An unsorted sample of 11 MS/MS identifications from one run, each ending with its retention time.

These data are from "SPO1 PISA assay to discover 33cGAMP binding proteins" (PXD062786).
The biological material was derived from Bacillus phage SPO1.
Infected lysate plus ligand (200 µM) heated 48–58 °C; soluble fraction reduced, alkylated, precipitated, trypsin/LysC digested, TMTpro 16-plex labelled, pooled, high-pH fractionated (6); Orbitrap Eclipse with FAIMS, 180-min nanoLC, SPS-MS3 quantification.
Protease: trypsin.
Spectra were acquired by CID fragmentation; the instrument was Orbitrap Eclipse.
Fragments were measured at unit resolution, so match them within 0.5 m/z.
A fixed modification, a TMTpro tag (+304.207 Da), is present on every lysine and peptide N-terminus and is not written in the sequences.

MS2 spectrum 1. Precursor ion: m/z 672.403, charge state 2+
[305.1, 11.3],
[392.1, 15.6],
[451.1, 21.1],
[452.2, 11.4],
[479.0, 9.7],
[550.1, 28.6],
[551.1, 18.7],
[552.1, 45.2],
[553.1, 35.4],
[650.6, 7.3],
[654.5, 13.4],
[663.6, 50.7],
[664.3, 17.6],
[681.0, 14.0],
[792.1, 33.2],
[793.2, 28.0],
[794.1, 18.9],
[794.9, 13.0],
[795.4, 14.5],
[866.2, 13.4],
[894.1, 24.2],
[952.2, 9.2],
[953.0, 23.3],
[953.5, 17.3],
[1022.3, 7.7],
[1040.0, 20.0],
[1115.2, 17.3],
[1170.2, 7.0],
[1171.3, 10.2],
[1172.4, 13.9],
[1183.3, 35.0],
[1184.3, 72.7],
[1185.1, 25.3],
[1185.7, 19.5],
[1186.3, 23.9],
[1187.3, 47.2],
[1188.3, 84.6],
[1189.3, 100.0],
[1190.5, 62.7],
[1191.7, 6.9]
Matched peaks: 392.1 = b1 | 451.1 = y1 or a2 | 479.0 = b2 | 550.1 = b3 | 552.1 = y2 | 663.6 = precursor-H2O++ | 681.0 = y3 | 792.1 = b5 | 952.2 = y6
Call: SSAIETK (confidence 0.99)
RT (min): 43.8

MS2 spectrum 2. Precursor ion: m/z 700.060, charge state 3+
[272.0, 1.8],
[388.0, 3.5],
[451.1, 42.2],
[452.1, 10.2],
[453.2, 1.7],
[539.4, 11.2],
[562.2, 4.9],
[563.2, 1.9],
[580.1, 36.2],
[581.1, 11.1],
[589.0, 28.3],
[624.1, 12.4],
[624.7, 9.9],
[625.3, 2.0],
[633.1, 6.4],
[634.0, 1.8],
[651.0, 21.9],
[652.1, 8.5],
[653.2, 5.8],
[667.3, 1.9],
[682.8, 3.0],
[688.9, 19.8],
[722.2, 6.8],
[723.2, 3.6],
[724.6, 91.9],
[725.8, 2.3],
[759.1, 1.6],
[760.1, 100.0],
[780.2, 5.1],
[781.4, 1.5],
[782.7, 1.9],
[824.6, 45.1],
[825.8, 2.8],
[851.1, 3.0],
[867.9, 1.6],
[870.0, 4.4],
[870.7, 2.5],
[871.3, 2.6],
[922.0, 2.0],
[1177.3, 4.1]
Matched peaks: 451.1 = y1 | 452.1 = y1 13C | 539.4 = b8++ | 562.2 = y2-H2O | 563.2 = y2-H2O 13C | 580.1 = y2 | 581.1 = y2 13C | 589.0 = b9++ | 624.1 = b10++ | 651.0 = y3 | 652.1 = y3 13C | 688.9 = b11++ | 722.2 = y4 | 723.2 = y4 13C | 724.6 = b12++ | 760.1 = b13++ | 780.2 = b5 | 824.6 = b14++ | 851.1 = y5
Call: TIGGFPEAVAEAAEK (confidence 0.99)
RT (min): 157.8

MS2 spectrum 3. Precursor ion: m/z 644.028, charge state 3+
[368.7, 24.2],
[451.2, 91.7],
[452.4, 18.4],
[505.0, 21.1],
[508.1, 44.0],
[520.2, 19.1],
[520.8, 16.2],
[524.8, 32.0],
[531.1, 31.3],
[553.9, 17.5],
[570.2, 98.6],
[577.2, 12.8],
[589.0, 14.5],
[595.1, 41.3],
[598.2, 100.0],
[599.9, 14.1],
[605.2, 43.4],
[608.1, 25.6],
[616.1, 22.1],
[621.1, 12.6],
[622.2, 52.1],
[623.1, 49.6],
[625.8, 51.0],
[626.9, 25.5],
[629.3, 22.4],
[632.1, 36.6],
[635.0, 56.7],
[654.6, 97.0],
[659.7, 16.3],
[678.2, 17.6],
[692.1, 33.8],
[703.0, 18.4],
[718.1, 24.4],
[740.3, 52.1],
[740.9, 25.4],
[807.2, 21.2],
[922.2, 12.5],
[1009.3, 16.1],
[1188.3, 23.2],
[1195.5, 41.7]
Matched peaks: 451.2 = y1 | 505.0 = y7++ or b6++ | 508.1 = y2 | 524.8 = b7-H2O++ | 598.2 = b8++ | 622.2 = y3 | 654.6 = b9++ | 678.2 = b3 | 703.0 = b10-H2O++ | 740.3 = b11++ | 807.2 = b4 | 922.2 = b5 | 1009.3 = b6 | 1195.5 = b8
Call: LFIEDSGELNGK (confidence 0.99)
RT (min): 147.8

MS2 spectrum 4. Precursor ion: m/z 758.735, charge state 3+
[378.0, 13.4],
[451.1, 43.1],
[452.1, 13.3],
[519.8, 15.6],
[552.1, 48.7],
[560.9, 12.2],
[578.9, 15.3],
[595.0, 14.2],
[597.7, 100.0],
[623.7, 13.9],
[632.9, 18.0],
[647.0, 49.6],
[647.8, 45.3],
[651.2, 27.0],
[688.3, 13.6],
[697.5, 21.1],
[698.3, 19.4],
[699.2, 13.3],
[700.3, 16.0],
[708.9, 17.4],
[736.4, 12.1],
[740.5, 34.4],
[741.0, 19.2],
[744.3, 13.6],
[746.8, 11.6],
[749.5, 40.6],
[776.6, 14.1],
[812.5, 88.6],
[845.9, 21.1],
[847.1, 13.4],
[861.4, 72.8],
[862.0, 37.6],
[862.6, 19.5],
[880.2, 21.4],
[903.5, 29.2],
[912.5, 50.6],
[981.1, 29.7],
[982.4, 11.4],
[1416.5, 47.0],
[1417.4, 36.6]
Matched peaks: 378.0 = b6++ | 451.1 = y1 | 452.1 = y1 13C | 552.1 = y2 | 560.9 = b4 | 597.7 = b9++ | 647.0 = b10++ | 651.2 = y3 | 697.5 = b11++ | 812.5 = b13++ | 861.4 = b14++ | 880.2 = y5 | 912.5 = b15++ | 981.1 = y6
Call: GAGAHGYFEVTNDVTK (confidence 0.99)
RT (min): 173.8

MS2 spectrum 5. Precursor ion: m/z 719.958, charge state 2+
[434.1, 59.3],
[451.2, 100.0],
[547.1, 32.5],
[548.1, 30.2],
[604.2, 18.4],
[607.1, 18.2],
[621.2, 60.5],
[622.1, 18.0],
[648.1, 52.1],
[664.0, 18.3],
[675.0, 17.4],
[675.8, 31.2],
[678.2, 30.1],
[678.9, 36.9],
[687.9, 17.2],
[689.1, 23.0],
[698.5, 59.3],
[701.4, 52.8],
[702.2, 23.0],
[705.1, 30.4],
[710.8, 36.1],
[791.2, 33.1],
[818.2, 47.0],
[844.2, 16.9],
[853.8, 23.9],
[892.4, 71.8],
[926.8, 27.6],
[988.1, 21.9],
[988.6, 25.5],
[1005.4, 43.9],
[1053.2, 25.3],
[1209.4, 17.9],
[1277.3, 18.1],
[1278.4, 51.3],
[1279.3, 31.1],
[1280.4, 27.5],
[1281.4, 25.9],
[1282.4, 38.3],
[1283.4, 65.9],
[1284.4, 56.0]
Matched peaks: 434.1 = b1 | 451.2 = y1 | 547.1 = b2 | 604.2 = y3-NH3 | 621.2 = y3 | 622.1 = y3 13C | 648.1 = b3 | 705.1 = b4 | 710.8 = precursor-H2O++ | 791.2 = y5 | 818.2 = b5 | 892.4 = y6 | 1005.4 = y7
Call: EITGLGLK (confidence 0.99)
RT (min): 124.9

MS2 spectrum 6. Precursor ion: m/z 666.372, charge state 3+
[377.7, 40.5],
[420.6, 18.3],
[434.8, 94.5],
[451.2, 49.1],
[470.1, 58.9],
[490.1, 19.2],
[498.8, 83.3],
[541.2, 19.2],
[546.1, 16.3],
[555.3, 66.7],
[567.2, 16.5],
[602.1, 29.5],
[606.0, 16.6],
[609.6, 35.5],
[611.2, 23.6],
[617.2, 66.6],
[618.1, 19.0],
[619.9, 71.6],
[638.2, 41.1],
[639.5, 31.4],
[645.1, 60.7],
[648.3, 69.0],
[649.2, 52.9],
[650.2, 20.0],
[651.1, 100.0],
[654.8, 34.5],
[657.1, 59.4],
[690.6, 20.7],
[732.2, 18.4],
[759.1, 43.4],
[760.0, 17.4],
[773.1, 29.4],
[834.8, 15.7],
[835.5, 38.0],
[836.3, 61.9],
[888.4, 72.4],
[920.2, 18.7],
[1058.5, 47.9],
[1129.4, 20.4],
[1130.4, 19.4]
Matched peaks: 377.7 = b4++ | 434.8 = b5++ | 470.1 = b6++ | 498.8 = b7++ | 546.1 = b2 | 555.3 = b8++ | 611.2 = b9-NH3++ or b9-H2O++ | 617.2 = b3 | 618.1 = b3 13C | 619.9 = b9++ | 648.3 = b10++ | 690.6 = y13++ | 759.1 = y7 | 760.0 = y7 13C | 888.4 = y8 | 1058.5 = y10 | 1129.4 = y11
Call: QIAHNAGLEGSVIVER (confidence 0.99)
RT (min): 92.9

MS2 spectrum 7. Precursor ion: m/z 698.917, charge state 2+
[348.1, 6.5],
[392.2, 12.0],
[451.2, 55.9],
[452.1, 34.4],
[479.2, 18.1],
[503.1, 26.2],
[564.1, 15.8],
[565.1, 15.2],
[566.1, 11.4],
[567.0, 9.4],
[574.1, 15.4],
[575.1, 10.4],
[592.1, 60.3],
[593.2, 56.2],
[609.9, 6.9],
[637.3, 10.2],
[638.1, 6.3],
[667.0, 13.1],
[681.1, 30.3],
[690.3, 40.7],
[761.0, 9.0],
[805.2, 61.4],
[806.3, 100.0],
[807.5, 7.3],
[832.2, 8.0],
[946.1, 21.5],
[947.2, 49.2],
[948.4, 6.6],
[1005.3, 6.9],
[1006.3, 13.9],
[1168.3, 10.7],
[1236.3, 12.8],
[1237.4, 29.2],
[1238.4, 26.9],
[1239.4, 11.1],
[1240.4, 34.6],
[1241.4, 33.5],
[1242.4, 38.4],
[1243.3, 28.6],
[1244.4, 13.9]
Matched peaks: 392.2 = b1 | 451.2 = y1 | 479.2 = b2 | 503.1 = y7++ | 564.1 = a3 | 574.1 = b3-H2O | 592.1 = b3 | 637.3 = y3 | 805.2 = y5 | 946.1 = b7 | 1005.3 = y7
Call: SSIPAADK (confidence 0.99)
RT (min): 57.3

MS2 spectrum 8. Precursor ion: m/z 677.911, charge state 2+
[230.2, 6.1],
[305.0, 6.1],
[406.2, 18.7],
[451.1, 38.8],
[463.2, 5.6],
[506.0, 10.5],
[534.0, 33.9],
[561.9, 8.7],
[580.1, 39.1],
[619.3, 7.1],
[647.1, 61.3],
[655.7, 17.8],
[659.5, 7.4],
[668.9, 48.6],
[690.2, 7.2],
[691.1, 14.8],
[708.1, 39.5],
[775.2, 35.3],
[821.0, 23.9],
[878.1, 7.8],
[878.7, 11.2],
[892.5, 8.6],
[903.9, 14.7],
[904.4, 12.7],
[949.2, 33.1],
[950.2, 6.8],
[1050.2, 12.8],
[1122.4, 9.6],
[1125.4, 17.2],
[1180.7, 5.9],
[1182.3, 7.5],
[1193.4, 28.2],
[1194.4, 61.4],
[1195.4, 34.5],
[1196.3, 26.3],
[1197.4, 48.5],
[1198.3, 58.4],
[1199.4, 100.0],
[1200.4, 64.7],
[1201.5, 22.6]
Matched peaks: 406.2 = b1 | 451.1 = y1 | 506.0 = a3 | 534.0 = b3 | 580.1 = y2 | 647.1 = b4 | 668.9 = precursor-H2O++ | 690.2 = y3-H2O | 691.1 = y3-NH3 | 708.1 = y3 | 775.2 = b5 | 821.0 = y4 | 904.4 = b6 | 949.2 = y6 | 950.2 = y6 13C
Call: TGAIQEK (confidence 0.99)
RT (min): 44.4

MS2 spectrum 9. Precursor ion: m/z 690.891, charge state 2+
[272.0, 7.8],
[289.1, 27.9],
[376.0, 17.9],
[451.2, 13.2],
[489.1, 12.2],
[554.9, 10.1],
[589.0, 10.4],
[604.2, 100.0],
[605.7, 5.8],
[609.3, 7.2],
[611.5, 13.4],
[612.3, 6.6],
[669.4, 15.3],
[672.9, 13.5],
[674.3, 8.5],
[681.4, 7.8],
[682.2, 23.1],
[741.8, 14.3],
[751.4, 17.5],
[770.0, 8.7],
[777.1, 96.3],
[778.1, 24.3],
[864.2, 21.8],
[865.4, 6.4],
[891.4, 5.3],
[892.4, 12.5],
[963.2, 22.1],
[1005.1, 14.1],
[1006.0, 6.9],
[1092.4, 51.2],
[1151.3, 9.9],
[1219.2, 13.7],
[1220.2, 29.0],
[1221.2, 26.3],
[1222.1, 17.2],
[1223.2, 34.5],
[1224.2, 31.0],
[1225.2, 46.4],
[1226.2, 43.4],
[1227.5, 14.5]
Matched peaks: 272.0 = y2-NH3 | 289.1 = y2 | 376.0 = b1 | 489.1 = b2 | 604.2 = b3 | 751.4 = b4 | 777.1 = y6 | 778.1 = y6 13C | 864.2 = b5 | 865.4 = b5 13C | 892.4 = y7 | 963.2 = b6 | 1005.1 = y8 | 1006.0 = y8 13C | 1092.4 = b7
Call: AIDFLVENR (confidence 0.99)
RT (min): 140.2

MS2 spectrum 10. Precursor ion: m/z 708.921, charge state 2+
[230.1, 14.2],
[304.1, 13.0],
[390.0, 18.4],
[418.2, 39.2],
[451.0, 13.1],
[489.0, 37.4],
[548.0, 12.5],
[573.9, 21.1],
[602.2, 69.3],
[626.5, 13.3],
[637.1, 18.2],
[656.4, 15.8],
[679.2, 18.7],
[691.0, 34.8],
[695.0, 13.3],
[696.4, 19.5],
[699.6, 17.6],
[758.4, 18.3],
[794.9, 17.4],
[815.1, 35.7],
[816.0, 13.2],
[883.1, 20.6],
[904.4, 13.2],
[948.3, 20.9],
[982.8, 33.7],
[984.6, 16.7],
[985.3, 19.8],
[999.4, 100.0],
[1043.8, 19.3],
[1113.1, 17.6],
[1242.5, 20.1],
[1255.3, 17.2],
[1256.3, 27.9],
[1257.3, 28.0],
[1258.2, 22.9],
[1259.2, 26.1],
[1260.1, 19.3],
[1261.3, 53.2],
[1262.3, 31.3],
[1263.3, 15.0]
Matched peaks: 304.1 = y2 | 390.0 = a1 | 418.2 = b1 | 489.0 = b2 | 602.2 = b3 | 699.6 = precursor-H2O++ | 815.1 = y7 | 816.0 = y7 13C | 984.6 = b7 | 999.4 = y9 | 1242.5 = b9
Call: IAIPALTEER (confidence 0.99)
RT (min): 138.7

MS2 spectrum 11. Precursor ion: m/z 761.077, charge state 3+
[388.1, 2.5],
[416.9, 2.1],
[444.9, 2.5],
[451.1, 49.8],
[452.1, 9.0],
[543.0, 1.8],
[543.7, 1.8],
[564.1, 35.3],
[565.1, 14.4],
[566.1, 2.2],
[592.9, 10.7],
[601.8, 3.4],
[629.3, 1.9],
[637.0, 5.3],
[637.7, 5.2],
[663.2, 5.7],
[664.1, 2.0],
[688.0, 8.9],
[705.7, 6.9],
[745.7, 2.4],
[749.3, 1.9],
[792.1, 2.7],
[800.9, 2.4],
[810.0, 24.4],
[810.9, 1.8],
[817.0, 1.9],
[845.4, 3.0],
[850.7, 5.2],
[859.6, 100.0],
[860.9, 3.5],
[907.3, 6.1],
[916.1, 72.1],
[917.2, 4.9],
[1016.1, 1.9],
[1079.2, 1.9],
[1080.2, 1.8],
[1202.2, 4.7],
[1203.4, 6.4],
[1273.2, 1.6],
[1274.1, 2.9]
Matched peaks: 451.1 = y1 | 452.1 = y1 13C | 564.1 = y2 | 565.1 = y2 13C | 592.9 = b8-H2O++ | 601.8 = b8++ | 637.0 = b9++ | 663.2 = y3 | 664.1 = y3 13C | 688.0 = b10++ | 792.1 = y4 | 800.9 = b12-H2O++ | 810.0 = b12++ | 859.6 = b13++ | 907.3 = y5 | 916.1 = b14++
Call: SYDFAQSVATDEVLK (confidence 0.99)
RT (min): 151.0